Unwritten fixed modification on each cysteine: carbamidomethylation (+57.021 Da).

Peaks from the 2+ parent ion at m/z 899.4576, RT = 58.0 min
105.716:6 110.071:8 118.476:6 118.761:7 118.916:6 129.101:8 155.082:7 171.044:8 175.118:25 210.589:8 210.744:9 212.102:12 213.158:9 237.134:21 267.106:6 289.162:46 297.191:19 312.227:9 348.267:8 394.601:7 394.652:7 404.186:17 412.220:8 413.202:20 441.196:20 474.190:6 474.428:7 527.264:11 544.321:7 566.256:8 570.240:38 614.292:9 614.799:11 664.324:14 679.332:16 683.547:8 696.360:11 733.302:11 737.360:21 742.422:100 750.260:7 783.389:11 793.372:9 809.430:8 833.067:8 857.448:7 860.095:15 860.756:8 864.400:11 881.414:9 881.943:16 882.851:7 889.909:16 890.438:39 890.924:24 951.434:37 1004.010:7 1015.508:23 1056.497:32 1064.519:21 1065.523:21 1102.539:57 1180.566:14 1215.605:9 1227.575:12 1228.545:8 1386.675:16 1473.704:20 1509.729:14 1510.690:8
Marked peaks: y1 +R = 175.12, y2 +N = 289.16, y3 +D = 404.19, y6 +PLK = 742.42, y7 +D = 857.45, y9 +GT = 1015.51, y10 +S = 1102.54, y11 +I = 1215.61, y13 +GN = 1386.68, y14 +S = 1473.70, y14^2 = 737.36, b2 +GP = 155.08, b3 +G = 212.10, b5 +LS = 412.22, b8 +GNI = 696.36, b9 +S = 783.39, b12 +GTD = 1056.50, b16 = 1509.73, b7-NH3 = 566.26, b8-NH3 = 679.33, precursor-H2O^2 = 890.44, precursor-NH3^2 = 890.92
Sequence: GPGLSGNISGTDPLKDNR
ID confidence: 99%
Lower-ranked matches: none
PTMs: none
Formula: C74H124N24O28
Calculated monoisotopic mass: 1796.9017 Da
Mass error: -0.6 ppm
Explained intensity: 48%
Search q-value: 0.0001
Taxon: Marchantia polymorpha
Order taken from the database: G1-P2, G6-N7, G10-T11, P13-K15

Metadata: Species: Marchantia polymorpha. Sample conditions: run type: fraction series; material: thallus with rhizoids; pooled conditions: Tak-1, Tak-2, Mpfer-1, Mpmri-1; extract: strong cation exchange fractionation; fraction: SCX fraction 7. Digest: trypsin. Fragment spectra were generated by HCD and measured on Q Exactive Plus.